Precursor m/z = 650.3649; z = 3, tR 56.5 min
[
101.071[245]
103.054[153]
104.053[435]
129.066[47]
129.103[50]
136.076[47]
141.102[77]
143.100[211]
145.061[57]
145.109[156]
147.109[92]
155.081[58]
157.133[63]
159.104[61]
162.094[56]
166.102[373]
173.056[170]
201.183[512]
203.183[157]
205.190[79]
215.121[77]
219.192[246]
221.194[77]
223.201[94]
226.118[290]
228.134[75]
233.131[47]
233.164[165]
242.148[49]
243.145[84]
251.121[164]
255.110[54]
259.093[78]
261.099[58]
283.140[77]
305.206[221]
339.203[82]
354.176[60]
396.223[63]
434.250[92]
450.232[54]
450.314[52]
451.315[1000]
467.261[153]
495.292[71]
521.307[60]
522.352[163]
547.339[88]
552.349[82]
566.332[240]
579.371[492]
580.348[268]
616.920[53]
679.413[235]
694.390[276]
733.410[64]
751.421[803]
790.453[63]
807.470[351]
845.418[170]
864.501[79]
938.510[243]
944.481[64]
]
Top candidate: LAGPQLVQMFIGDGAK(itraq8)
Certainty: 99%
Mods: an iTRAQ 8-plex tag on K16; Calculated mass: 1948.0759 Da; Precursor mass error: -1.5 ppm; Matched intensity: 59%; Cleavages seen: 13 of 15; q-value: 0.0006; Residues whose order the peaks leave open: L1-G3
Assigned peaks: imm(Q) = 101.071, imm(M) = 104.053, internal AG = 129.066, internal GD-CO = 145.061, internal GP = 155.081, a2 = 157.133, internal GD = 173.056, internal PQ = 226.118, internal VQ = 228.134, b3 = 242.148, internal GPQ = 283.140, b4 = 339.203, internal AGPQ = 354.176, internal GPQL = 396.223, b5-NH3 = 450.232, y1 = 451.315, b5 = 467.261, y2 = 522.352, a6 = 552.349, y3 = 579.371, b6 = 580.348, b7 = 679.413, y4 = 694.390, y5-H2O = 733.410, y5 = 751.421, b8-NH3 = 790.453, b8 = 807.470, y6 = 864.501, b9 = 938.510

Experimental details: Peptides were produced with trypsin as the protease. Instrument | Q Exactive.